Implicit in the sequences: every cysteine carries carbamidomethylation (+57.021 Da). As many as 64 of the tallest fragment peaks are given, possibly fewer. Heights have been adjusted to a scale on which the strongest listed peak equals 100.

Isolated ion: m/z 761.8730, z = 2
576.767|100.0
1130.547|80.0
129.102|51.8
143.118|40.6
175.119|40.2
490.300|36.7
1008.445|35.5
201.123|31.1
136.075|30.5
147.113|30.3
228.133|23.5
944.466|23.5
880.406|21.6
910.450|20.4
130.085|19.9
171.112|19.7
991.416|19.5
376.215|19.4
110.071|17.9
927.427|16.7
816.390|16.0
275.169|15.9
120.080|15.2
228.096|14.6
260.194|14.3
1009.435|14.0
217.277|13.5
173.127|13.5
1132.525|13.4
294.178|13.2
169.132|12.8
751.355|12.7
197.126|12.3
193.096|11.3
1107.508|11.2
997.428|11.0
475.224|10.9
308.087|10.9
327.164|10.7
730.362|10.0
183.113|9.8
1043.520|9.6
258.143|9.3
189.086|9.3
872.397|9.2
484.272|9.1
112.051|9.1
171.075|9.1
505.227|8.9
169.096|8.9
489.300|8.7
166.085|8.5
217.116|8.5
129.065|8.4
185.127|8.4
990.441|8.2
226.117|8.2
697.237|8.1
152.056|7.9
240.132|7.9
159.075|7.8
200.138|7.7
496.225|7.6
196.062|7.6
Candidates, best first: {"GLGSTVQEM(ox)DLTGAK": "confident"}
Formula: C62H107N17O25S
Theoretical neutral mass: 1521.7345 Da
Mass error: -2.0 ppm
Bond coverage: 10 of 14
Taxon: Danio rerio
Identified fragments: 129.102 = y1-H2O | 143.118 = a2 | 1008.445 = y9 | 201.123 = y2-NH3 | 147.113 = y1 | 228.133 = b3 | 944.466 = y9-CH4SO | 880.406 = y8 | 130.085 = y1-NH3 | 171.112 = b2 | 991.416 = y9-NH3 | 376.215 = y4 | 275.169 = y3 | 751.355 = y7 | 1107.508 = y10 | 258.143 = y3-NH3 | 489.300 = y5 | 990.441 = y9-H2O | 200.138 = a3 | 496.225 = y9-NH3++

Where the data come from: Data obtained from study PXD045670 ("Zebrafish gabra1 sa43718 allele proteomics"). The sample is from Danio rerio. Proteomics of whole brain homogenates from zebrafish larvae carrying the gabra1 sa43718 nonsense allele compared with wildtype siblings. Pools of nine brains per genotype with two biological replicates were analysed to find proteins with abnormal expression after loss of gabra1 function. Sample details: material: whole brain homogenate. Proteolysis was carried out with trypsin. Instrument for these spectra: Q Exactive.